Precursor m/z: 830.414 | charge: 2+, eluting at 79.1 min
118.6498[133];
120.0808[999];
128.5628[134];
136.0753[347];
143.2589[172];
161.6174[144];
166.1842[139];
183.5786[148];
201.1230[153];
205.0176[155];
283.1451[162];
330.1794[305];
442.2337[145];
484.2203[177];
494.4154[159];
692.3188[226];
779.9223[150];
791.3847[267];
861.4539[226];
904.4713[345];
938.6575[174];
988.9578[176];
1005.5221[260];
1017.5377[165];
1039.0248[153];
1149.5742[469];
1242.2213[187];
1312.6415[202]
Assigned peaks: 692.3188 is y7; 791.3847 is y8; 904.4713 is y9; 1005.5221 is y10; 1149.5742 is y12; 1312.6415 is y13; 201.1230 is b2; 330.1794 is b3-H2O; 120.0808 is imm. F; 136.0753 is imm. Y
First choice: VTFYGSTLVDNSSAAK (prob. 0.90)
Chemical formula: C73H114N18O26; Matched intensity: 55%; Bonds covered: 7 of 15; Protein's organism: Sparus aurata; Measured neutral mass: 1658.813 Da; Residues the ladder does not order: V1-T2, G5-S6, D10-K16

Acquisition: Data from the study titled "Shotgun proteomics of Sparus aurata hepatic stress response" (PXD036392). Source species: Sparus aurata. The sample: material: liver; trial: net handling; time: 45 days. Proteolysis was carried out with trypsin. Mass spectrometer used: Q Exactive.